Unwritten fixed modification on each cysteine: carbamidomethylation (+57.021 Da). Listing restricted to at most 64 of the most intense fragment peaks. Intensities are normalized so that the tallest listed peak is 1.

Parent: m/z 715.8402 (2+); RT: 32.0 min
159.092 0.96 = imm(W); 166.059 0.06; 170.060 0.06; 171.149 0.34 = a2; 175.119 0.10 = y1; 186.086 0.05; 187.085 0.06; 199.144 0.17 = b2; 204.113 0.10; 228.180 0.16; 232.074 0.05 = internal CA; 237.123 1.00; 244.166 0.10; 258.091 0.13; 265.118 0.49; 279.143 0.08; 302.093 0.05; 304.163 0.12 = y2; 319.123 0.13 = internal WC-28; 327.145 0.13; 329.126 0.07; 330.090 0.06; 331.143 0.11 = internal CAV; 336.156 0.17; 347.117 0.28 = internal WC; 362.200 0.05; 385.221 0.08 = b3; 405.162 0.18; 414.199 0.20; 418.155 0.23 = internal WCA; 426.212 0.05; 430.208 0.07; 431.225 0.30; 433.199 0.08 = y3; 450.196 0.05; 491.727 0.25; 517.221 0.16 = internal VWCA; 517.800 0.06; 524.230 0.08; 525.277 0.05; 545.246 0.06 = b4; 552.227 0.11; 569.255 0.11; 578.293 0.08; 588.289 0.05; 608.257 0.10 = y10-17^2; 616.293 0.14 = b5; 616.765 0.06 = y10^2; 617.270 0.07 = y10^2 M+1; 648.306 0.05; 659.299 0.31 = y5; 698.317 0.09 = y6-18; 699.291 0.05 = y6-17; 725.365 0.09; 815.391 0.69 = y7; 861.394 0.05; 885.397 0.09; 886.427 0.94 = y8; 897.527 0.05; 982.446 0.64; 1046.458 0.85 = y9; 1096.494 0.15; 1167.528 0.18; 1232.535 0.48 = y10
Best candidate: VVWCAVGPEEER
Confidence: very high
Mods: only the fixed ones
Calculated mass: 1429.6660 Da
Mass error: -0.1 ppm
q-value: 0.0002
Measured neutral mass: 1429.666 Da

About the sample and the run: The origin of the sample is Equus caballus. Ejaculates separated into seminal plasma and sperm pellet; proteins digested and analysed by Vanquish nanoLC with Orbitrap Exploris 240 in DDA mode; Sequest HT search against horse UniProt proteome, 1% FDR. The sample: material: spermatozoa (semen pellet). The peptides result from digestion with trypsin. Fragmentation was carried out by HCD.